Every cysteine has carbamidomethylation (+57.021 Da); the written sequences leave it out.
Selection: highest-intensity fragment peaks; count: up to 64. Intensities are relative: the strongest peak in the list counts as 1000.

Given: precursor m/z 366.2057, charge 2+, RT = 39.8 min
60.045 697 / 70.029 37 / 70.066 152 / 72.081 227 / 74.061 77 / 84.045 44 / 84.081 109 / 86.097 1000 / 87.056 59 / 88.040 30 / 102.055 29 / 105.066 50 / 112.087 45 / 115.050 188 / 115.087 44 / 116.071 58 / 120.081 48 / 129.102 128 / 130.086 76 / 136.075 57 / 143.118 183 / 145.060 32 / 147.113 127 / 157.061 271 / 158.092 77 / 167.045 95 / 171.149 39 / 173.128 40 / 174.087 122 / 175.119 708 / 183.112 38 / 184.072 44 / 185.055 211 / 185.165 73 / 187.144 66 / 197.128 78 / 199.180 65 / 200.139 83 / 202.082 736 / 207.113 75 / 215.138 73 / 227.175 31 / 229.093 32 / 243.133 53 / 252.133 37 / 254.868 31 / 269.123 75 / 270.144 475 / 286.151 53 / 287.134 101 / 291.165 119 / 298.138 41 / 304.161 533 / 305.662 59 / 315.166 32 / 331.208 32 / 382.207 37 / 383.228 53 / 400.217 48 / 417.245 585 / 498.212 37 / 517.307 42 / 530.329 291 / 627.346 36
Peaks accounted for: 147.11 is y1 +K, 417.25 is y4 +QAA, 530.33 is y5 +L, 202.08 is b2 +NS, 315.17 is b3 +L, 129.10 is y1-H2O, 130.09 is y1-NH3, 200.14 is y2-H2O, 400.22 is y4-NH3, 184.07 is b2-H2O, 185.06 is b2-NH3, 298.14 is b3-NH3, 87.06 is a1, 174.09 is a2, 60.05 is immonium S, 84.05 is immonium Q-NH3, 84.08 is immonium K-NH3, 86.10 is immonium L/I
Peptide candidates:
1. NSLQAAK (prob. 65%)
2. other (prob. 35%)
Measured neutral mass: 730.397 Da

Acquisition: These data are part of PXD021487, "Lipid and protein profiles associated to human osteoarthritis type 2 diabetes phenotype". Taxon: Homo sapiens. Cartilage proteins digested with trypsin; peptides trapped and separated on a PepMap C18 nano column (180 min acetonitrile gradient), Q Exactive positive mode DDA top-10; label-free quantification in Proteome Discoverer 2.2. Experimental condition: material: cartilage tissue; clinical group: osteoarthritis; extract: tryptic peptide digest. Enzyme: trypsin. Setup: Q Exactive, HCD.